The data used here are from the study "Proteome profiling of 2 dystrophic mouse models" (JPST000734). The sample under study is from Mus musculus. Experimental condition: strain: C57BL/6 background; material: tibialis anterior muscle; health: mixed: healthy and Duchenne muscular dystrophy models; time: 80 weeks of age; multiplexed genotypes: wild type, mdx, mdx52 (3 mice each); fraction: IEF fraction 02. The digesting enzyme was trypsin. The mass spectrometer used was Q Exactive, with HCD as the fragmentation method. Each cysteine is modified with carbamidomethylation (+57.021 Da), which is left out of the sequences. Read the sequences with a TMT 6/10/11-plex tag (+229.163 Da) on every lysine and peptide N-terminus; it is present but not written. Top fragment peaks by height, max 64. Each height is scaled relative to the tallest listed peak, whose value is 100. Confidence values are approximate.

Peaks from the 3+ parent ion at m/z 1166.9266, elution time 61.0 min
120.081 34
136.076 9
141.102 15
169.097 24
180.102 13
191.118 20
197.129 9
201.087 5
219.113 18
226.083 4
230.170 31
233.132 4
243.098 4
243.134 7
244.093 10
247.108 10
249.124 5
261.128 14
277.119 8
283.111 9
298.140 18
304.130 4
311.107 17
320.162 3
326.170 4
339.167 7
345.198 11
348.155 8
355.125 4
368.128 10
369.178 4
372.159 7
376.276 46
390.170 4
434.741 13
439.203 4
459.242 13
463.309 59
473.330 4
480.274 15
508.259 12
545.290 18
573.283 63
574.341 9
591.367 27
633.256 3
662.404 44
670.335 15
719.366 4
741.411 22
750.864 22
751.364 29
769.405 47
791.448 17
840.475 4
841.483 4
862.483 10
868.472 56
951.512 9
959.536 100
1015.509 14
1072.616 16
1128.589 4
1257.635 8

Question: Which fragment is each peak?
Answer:
y1 376.276
y2 463.309
y3 591.367
y4 662.404
y5 791.448
y6 862.483
y7 959.536
y7++ 480.274
y8 1072.616
b1 345.198
b2 459.242
b3 573.283
b4 670.335
b5 769.405
b6 868.472
b7 1015.509
b8 1128.589
b9 1257.635
y3-NH3 574.341
b7-CH4SO 951.512
a3 545.290
a5 741.411
a6 840.475
PA-CO internal 141.102
PA internal 169.097
AF-CO internal 191.118
PV internal 197.129
AE internal 201.087
AF internal 219.113
EN-H2O internal 226.083
M[+15.9949]L-CO internal 233.132
LE internal 243.134
EN internal 244.093
FE-CO internal 249.124
M[+15.9949]L internal 261.128
FE internal 277.119
M[+15.9949]Y-CO internal 283.111
PAE internal 298.140
M[+15.9949]Y internal 311.107
YGV internal 320.162
AFE internal 348.155
M[+15.9949]YG internal 368.128
PAEA internal 369.178
M[+15.9949]LE-H2O internal 372.159
M[+15.9949]LE internal 390.170
imm(F) 120.081
imm(Y) 136.076
whole tag 230.170
a6 13C 841.483

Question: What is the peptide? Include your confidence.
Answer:
- DNNPVVM[+15.9949]LENELM[+15.9949]YGVAFELPAEAQSK	very strong, 99%

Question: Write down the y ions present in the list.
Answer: y1, y2, y3, y4, y5, y6, y7 and y8.